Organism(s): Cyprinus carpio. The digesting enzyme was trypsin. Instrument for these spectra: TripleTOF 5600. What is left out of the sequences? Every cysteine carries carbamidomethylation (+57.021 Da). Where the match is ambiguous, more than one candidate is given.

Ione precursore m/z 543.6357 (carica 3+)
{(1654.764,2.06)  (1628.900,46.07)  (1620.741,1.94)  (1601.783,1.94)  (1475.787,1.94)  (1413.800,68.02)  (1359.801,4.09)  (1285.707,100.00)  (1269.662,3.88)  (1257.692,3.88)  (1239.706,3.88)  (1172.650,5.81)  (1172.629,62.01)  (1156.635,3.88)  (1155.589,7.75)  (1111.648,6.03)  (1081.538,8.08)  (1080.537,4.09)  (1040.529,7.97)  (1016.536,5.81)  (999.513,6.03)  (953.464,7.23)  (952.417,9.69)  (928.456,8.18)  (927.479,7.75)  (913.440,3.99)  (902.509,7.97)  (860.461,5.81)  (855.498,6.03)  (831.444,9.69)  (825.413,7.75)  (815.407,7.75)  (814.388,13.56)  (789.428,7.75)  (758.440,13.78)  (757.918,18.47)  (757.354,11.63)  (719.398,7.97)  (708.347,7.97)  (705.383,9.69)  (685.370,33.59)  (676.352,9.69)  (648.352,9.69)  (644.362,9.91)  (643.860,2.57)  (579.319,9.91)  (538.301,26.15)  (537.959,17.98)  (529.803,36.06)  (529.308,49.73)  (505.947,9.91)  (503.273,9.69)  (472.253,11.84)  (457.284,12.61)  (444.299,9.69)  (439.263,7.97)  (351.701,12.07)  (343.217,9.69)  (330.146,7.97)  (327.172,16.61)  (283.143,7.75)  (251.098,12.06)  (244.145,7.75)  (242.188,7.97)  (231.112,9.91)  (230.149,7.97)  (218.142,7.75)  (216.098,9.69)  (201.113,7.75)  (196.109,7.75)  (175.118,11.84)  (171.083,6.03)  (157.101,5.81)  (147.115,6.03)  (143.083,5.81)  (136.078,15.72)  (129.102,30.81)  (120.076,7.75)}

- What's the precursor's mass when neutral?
  1627.885 Da, obtained as 3 × (m/z − 1.00728).

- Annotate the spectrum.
  m/z 175.118: y1 +R
m/z 444.299: y3 +LR
m/z 351.701: y5++ +EE
m/z 831.444: y6 +E
m/z 529.308: y8++ +LL
m/z 1172.629: y9 +D
m/z 1285.707: y10 +I
m/z 1413.800: y11 +K
m/z 757.918: y12++ +T
m/z 216.098: b2 +NT
m/z 457.284: b4 +KI
m/z 685.370: y5-NH3
m/z 927.479: y7-NH3
m/z 1155.589: y9-NH3
m/z 327.172: b3-NH3
m/z 439.263: b4-H2O
m/z 537.959: parent-NH3+++
m/z 1628.900: parent
m/z 230.149: int TK
m/z 242.188: int KI

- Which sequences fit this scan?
  NTKIDLLEEELRR
How sure: high, 99%

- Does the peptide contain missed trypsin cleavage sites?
  Missed cleavage count: 2; located after K3 and R12.